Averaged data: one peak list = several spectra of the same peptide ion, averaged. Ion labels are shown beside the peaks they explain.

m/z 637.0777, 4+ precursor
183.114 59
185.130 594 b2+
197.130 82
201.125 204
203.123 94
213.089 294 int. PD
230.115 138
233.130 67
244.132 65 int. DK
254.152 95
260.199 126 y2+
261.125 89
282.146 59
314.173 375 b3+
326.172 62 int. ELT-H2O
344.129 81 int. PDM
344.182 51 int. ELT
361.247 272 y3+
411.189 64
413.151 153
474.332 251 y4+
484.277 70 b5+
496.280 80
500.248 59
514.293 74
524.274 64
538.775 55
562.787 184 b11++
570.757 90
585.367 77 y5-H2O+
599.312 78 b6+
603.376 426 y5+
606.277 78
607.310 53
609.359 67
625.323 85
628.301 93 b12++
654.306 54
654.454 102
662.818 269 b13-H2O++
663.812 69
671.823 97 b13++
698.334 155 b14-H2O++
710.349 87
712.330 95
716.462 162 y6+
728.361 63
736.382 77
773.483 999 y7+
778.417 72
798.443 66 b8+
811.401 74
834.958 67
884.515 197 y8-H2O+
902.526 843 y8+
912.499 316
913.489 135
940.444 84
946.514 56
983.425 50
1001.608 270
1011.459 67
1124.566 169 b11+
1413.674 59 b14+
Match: ALEVADKANPDMSAMVEGIELTLK (0.99)
PTMs: none | Taxon: Escherichia coli | Order not fixed by the main ion series: A1-L2, V4-A5, K7-A8, N9-D11, M15-V16, L23-K24

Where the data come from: organism=Escherichia coli. Fragmentation | HCD.